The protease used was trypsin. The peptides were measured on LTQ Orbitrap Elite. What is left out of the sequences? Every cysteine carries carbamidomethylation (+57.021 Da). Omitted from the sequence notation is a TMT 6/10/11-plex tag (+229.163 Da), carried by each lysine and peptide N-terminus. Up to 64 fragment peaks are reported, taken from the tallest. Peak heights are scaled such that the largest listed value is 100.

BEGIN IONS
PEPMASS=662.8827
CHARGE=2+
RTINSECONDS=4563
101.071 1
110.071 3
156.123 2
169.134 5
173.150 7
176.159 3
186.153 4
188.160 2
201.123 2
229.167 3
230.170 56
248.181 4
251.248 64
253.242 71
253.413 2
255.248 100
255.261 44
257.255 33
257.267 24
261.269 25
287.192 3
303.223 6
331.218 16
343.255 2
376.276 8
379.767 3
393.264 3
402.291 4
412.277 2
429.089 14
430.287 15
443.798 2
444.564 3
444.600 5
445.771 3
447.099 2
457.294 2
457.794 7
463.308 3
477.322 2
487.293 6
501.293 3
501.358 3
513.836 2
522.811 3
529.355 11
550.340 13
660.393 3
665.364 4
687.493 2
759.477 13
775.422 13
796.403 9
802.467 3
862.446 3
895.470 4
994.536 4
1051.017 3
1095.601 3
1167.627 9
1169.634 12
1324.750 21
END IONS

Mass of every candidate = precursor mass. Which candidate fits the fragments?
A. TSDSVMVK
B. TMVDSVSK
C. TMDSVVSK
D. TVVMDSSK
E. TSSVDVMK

D, namely TVVMDSSK.

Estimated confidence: 0.99
Peaks accounted for:
whole tag 230.170
precursor+ 1324.750
b1+ 331.218
b2+ 430.287
y3+ 550.340
b5+ 775.422
b3+ 529.355
y5+ 796.403
y1+ 376.276
a1+ 303.223
a2+ 402.291
y4+ 665.364
y6+ 895.470
y7+ 994.536
b4+ 660.393
a3+ 501.358
b6+ 862.446
y2+ 463.308
b2-H2O+ 412.277